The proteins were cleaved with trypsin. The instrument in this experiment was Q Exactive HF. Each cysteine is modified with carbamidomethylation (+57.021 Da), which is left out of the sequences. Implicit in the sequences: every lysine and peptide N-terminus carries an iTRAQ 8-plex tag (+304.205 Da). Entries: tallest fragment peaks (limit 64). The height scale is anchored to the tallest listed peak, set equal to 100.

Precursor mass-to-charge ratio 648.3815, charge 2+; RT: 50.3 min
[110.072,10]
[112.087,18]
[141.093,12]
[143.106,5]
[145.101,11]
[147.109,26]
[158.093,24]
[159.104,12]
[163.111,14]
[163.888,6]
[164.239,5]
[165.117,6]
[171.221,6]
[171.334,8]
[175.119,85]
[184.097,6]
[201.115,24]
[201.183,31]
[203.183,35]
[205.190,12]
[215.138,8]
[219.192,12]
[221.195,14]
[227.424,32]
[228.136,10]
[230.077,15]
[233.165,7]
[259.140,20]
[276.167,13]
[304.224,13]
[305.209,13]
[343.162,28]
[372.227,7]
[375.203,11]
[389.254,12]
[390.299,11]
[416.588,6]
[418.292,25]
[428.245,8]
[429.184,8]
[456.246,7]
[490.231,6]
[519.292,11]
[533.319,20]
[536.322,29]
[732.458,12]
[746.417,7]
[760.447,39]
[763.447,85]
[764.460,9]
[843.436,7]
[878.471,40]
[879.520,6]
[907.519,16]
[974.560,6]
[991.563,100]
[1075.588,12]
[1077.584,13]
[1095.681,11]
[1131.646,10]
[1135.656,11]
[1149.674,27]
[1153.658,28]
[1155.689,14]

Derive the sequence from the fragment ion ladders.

The 2+ precursor ion, m/z 648.3815, has neutral mass 1294.748 Da.

y ladder as read from the C-terminus, with water plus a proton (19.018) as the base:
y1 175.119: +156.101 = R
y2 276.167: +101.048 = T
y3 389.254: +113.087 = L/I
y4 536.322: +147.068 = F
y6 763.447: +227.125 = a gap consistent with A + R, or L/I + N, or Q + V
y7 878.471: +115.024 = D
Subtract the last y ion from the whole peptide (MH+): 417.28 = L/I with the terminal +304.21

In the b series, reading runs from the N-terminus and begins at a proton (1.007):
b1 418.292: +417.285 = L/I with the terminal +304.21
b2 533.319: +115.027 = D
b4 760.447: +227.128 = a gap consistent with A + R, or L/I + N, or Q + V
b5 907.519: +147.072 = F
How far from the last b ion to MH+ minus water? 370.23 = an unassigned stretch

Putting the steps together: LD<gap 227.128>FLTR. This is not a full sequence. Each L may be isoleucine.

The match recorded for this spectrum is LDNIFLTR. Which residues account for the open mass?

227.128 Da is NI, whose residues add up to 227.127.
Whole peptide: calculated 1294.755 Da, measured 1294.748.

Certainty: firm
Ion assignments: immonium R-NH3 = 112.087, y1-NH3 = 158.093, y1 = 175.119, y2-NH3 = 259.140, y2 = 276.167, int(DNI) = 343.162, y3-NH3 = 372.227, int(NIF) = 375.203, y3 = 389.254, a1 = 390.299, b1 = 418.292, int(DNIF) = 490.231, y4-NH3 = 519.292, b2 = 533.319, y4 = 536.322, a4 = 732.458, y6-NH3 = 746.417, b4 = 760.447, y6 = 763.447, y7 = 878.471, a5 = 879.520, b5 = 907.519